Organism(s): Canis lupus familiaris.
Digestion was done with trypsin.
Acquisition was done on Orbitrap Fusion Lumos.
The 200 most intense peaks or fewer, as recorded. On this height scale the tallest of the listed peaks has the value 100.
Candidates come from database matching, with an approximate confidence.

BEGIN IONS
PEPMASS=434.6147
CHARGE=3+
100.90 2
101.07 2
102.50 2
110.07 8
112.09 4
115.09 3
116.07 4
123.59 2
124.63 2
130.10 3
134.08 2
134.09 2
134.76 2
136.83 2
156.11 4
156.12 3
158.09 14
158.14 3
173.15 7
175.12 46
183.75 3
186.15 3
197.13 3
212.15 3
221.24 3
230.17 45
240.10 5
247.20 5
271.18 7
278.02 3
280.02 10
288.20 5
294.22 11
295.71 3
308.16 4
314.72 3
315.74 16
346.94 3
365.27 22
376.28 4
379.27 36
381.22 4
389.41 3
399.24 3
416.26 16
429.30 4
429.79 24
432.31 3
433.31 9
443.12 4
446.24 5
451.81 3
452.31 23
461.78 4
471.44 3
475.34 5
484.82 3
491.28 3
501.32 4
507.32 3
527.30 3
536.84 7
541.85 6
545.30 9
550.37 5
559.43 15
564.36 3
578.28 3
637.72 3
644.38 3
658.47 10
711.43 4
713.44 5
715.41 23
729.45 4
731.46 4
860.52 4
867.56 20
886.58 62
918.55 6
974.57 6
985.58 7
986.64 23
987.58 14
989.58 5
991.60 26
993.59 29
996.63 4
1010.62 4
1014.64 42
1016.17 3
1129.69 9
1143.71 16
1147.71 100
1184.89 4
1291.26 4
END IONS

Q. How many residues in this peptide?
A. It contains 7 residues.

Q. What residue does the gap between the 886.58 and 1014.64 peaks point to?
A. The separation is 128.06, consistent with glutamine (Q) at residue mass 128.06.

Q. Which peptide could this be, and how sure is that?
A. (+229.16)-K(+229.16)AVEQIR - fairly confident, 95%

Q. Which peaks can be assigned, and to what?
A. b4 at 886.58; y1 at 175.12; cleaved tag at 230.17; b5 at 1014.64; b3++ at 379.27; a5 at 986.64; y6 at 715.41; y3 at 416.26; a1 at 559.43; y1-NH3 at 158.09; b1++ at 294.22; b2 at 658.47; y4 at 545.30; y2-NH3 at 271.18; y2 at 288.20; b5-H2O at 996.63; R-NH3 immonium at 112.09; y5 at 644.38; y4-H2O at 527.30; y3-NH3 at 399.24; Q immonium at 101.07

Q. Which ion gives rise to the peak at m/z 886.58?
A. m/z 886.58 = b4; the first 4 residues (KAVE), charge 1+.